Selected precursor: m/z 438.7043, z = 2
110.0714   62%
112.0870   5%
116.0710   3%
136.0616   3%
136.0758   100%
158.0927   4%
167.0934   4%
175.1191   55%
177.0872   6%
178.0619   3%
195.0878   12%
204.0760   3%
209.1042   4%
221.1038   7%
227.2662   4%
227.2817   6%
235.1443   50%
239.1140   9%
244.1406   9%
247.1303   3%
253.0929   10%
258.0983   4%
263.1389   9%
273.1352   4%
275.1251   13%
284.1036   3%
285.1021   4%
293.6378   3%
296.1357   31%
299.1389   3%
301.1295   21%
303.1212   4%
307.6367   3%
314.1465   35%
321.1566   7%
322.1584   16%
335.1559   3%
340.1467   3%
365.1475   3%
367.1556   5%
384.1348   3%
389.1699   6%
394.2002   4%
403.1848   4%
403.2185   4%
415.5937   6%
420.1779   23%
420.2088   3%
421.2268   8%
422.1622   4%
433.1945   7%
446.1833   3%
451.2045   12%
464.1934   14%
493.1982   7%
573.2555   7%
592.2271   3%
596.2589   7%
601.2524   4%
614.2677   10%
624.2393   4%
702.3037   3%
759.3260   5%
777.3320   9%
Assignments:
m/z 177.0872: y2
m/z 314.1465: y3
m/z 451.2045: y4
m/z 614.2677: y5
m/z 307.6367: y5++
m/z 777.3320: y6
m/z 389.1699: y6++
m/z 263.1389: b2
m/z 296.1357: y3-H2O
m/z 433.1945: y4-H2O
m/z 596.2589: y5-H2O
m/z 759.3260: y6-H2O
m/z 235.1443: a2
m/z 221.1038: HT-H2O internal
m/z 239.1140: HT internal
m/z 247.1303: HH-CO internal
m/z 273.1352: YH-CO internal
m/z 275.1251: HH internal
m/z 301.1295: YH internal
m/z 464.1934: YYH internal
m/z 601.2524: YYHH internal
m/z 110.0714: imm H
m/z 136.0758: imm Y
Best match: VYYHHTG
Posterior probability: 0.98
Precursor error: +1.6 ppm | Intensity explained: 62% | Measured neutral mass: 875.394 Da

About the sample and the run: For digestion, trypsin was used. The fragmentation method was HCD.